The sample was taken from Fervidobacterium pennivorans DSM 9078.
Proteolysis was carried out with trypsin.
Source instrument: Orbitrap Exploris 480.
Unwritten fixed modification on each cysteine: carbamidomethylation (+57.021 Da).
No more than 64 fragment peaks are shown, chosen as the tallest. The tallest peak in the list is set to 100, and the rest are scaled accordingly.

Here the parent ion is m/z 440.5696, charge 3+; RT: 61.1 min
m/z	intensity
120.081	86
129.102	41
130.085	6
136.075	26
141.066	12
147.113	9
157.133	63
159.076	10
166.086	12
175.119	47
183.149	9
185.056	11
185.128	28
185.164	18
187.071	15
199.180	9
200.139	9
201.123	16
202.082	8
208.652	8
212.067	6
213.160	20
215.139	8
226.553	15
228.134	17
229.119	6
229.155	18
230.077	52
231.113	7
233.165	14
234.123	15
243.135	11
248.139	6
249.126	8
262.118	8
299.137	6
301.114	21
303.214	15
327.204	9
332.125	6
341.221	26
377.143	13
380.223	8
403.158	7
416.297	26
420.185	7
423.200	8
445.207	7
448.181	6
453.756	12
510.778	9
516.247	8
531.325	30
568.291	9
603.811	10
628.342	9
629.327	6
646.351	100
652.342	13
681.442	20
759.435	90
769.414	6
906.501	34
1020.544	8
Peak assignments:
175.119,y1 +R
303.214,y2 +K
416.297,y3 +I
208.652,y3++
531.325,y4 +D
646.351,y5 +D
759.435,y6 +L
380.223,y6++
906.501,y7 +F
453.756,y7++
1020.544,y8 +N
510.778,y8++
568.291,y9++ +D
603.811,y10++ +A
185.128,b2 +LA
200.139,y3-NH3++
628.342,y5-H2O
629.327,y5-NH3
157.133,a2
159.076,int. AD-CO
187.071,int. AD
201.123,int. LD-CO
202.082,int. DN-CO
229.119,int. LD
230.077,int. DN
234.123,int. NF-CO
262.118,int. NF
301.114,int. ADN
377.143,int. DNF
448.181,int. ADNF
120.081,imm F
Call: LADNFLDDIKR
Assignment confidence: secure
Not ruled out: none
Monoisotopic mass: 1318.6881 Da; Precursor mass error: -0.9 ppm; Bond coverage: 10 of 10; From protein: Methyl-accepting chemotaxis protein (Ferpe_0173, H9U9Y1); Position in protein: 270-280; Residues whose order the peaks leave open: none